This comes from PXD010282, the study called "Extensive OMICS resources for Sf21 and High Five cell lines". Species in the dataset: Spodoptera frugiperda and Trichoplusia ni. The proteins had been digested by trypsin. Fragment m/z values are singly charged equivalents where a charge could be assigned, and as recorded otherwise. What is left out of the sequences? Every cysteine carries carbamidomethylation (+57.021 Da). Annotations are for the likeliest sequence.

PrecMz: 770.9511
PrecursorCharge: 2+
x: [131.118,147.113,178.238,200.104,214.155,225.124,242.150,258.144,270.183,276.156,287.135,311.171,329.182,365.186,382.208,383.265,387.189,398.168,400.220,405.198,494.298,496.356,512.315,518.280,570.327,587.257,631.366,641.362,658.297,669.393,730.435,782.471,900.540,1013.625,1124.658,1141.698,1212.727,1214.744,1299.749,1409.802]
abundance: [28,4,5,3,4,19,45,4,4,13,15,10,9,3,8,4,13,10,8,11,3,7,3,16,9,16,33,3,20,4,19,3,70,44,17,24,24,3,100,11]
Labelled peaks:
- y1 +K, 147.11
- y2 +E, 276.16
- y3 +E, 405.20
- y4 +L, 518.28
- y5 +L, 631.37
- y6 +V, 730.44
- y8 +GL, 900.54
- y9 +L, 1013.63
- y11 +AQ, 1212.73
- y12 +S, 1299.75
- b2 +IQ, 242.15
- b3 +S, 329.18
- b4 +A, 400.22
- b6 +QL, 641.36
- y2-H2O, 258.14
- y3-H2O, 387.19
- y10-NH3, 1124.66
- y13-H2O, 1409.80
- b2-NH3, 225.12
- b3-H2O, 311.17
- b4-H2O, 382.21
- a2, 214.16
- int(AQ), 200.10
- int(GLV), 270.18
- int(QSA), 287.14
- int(LGLV), 383.27
Proposed peptides:
1. IQSAQLGLVLLEEK [0.99]
Modified residues: none
Monoisotopic mass: 1539.8872 Da
Mass error: +0.3 ppm
Share of listed intensity explained: 79%
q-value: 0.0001
Residues whose order the peaks leave open: I1-Q2, G7-L8